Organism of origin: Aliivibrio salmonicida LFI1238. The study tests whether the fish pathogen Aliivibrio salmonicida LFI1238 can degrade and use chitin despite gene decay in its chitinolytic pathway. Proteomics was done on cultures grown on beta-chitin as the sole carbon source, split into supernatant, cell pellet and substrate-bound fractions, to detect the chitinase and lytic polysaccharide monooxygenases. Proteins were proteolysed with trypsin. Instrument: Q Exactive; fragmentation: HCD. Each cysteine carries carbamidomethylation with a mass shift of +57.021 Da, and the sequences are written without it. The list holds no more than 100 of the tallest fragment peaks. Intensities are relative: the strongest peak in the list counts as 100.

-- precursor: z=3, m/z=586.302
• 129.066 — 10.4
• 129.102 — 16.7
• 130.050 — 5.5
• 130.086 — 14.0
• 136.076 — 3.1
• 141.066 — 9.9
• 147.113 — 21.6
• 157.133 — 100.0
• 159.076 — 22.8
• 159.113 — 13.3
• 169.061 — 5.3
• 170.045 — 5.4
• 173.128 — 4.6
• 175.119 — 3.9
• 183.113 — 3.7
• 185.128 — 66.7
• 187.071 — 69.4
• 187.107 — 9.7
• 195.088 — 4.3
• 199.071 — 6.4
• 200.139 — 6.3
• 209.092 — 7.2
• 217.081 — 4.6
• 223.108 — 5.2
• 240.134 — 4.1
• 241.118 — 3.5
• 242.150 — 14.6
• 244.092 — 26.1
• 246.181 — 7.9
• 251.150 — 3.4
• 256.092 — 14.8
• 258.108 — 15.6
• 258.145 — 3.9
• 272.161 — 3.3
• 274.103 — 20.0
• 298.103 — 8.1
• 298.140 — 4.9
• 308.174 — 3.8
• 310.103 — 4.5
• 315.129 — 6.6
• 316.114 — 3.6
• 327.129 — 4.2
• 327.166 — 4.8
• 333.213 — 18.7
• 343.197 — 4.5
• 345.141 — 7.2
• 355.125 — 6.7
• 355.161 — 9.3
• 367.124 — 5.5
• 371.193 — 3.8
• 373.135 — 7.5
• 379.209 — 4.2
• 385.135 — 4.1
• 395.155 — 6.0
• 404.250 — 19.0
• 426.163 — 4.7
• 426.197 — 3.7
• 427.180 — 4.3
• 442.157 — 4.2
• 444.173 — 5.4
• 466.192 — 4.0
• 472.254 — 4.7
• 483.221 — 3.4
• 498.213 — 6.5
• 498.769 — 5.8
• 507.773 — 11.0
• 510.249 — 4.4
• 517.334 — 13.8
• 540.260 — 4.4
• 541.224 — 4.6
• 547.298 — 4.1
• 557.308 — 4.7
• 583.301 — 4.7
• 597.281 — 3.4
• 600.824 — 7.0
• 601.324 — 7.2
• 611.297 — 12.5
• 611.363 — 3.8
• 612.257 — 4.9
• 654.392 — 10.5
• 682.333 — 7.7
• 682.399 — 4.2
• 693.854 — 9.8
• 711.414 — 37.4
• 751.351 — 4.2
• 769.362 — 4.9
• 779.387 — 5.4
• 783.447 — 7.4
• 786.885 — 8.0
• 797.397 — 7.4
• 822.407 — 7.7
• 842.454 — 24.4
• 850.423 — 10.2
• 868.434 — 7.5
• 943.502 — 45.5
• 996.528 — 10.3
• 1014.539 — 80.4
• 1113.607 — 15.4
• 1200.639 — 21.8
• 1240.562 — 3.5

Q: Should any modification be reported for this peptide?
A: No reportable modification.

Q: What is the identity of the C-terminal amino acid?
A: Lysine (K)

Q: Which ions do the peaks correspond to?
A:
y1 +K 147.113
y2 +V 246.181
y3 +S 333.213
y4 +A 404.250
y5 +L 517.334
y6 +H 654.392
y7 +G 711.414
y8 +M 842.454
y9 +T 943.502
y9 2+ 472.254
y10 +A 1014.539
y10 2+ 507.773
y11 +V 1113.607
y11 2+ 557.308
y12 +S 1200.639
y12 2+ 600.824
y14 2+ +GE 693.854
y16 2+ +GE 786.885
y17 2+ +A 822.407
b2 +IA 185.128
b3 +G 242.150
b4 +E 371.193
b13 1240.562
y1-H2O 129.102
y1-NH3 130.086
y10-H2O 996.528
y10-H2O 2+ 498.769
a2 157.133
a4 343.197
internal-AG 129.066
internal-AS-H2O 141.066
internal-AS 159.076
internal-SV-CO 159.113
internal-GE-H2O 169.061
internal-GE 187.071
internal-SV 187.107
internal-GH 195.088
internal-ES-H2O 199.071
internal-ES 217.081
internal-SVA-H2O 240.134
internal-GEG 244.092
internal-HL 251.150
internal-GES-H2O 256.092
internal-AGE 258.108
internal-SVA 258.145
internal-VAT 272.161
internal-GES 274.103
internal-EGE-H2O 298.103
internal-GHL 308.174
internal-AGEG 315.129
internal-EGE 316.114
internal-GEGE 373.135
internal-GHLA 379.209
y12 2+ 13C 601.324

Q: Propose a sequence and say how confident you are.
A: IAGEGESVATMGHLASVK
Certainty: almost certain
Competing matches: -

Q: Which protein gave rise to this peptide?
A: Beta-ketoacyl-[acyl-carrier-protein] synthase III (fabH, B6EIZ8), residues 44 to 61.

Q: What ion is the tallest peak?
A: Ion a2 is the peak at m/z 157.133: the first 2 residues (IA), charge 1+, minus CO.

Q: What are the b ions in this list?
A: b2, b3, b4 and b13.